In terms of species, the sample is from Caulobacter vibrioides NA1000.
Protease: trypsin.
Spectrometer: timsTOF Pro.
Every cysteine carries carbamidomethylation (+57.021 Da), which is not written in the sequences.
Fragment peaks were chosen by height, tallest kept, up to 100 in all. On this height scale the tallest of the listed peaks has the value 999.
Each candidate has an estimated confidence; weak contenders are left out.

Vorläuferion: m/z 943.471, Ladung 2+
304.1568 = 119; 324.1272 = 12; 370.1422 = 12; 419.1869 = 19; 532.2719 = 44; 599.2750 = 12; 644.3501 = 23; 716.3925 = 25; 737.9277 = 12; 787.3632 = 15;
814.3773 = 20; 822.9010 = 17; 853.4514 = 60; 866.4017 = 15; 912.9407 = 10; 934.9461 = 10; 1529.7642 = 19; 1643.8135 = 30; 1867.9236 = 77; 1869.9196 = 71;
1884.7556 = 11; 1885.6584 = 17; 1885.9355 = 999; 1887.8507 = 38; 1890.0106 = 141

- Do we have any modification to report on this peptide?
  No, none.

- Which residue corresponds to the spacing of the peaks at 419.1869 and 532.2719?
  Between the peaks lies a gap of 113.0850, matching leucine or isoleucine (L/I), for which the residue mass is 113.0841.

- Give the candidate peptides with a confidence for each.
  LENGANTSFVHALLDER
Confidence: 0.99
Next best: none in contention

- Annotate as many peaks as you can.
  304.1568 [y2]; 419.1869 [y3]; 532.2719 [y4]; 716.3925 [y6]; 853.4514 [y7]; 1529.7642 [y14]; 1643.8135 [y15]; 599.2750 [b6]; 787.3632 [b8]; 934.9461 [p-NH3(2+)]; 1885.9355 [p]

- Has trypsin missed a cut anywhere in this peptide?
  It has none.

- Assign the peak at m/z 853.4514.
  That's y7 at m/z 853.4514, in other words the last 7 residues (HALLDER), charge 1+.